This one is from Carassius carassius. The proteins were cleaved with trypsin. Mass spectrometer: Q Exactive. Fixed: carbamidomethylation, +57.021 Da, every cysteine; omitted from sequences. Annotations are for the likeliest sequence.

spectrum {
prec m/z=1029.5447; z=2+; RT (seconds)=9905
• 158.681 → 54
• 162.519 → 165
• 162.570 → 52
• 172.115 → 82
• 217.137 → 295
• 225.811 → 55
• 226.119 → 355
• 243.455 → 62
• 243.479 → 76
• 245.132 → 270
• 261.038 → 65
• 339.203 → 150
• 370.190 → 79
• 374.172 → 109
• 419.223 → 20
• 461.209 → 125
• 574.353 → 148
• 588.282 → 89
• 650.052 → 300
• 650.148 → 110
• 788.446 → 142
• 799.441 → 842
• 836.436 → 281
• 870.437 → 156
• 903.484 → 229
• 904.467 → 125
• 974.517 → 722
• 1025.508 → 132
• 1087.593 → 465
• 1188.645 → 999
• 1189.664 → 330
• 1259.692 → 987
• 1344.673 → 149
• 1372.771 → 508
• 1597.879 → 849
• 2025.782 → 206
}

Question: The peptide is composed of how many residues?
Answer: 20 residues long.

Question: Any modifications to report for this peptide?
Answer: No modifications to list.

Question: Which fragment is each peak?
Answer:
574.353	y6
788.446	y8 +DV
903.484	y9 +D
974.517	y10 +A
1087.593	y11 +L
1188.645	y12 +T
1259.692	y13 +A
1372.771	y14 +L
1597.879	y16 +PQ
799.441	y16²⁺
245.132	b2 +ML
374.172	b3 +E
461.209	b4 +S
870.437	b8
217.137	a2
226.119	internal-PQ
339.203	internal-PQL

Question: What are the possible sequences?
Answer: MLESPQLATLADDVTAALAK (confidence 99%)

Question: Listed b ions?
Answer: b2, b3, b4 and b8.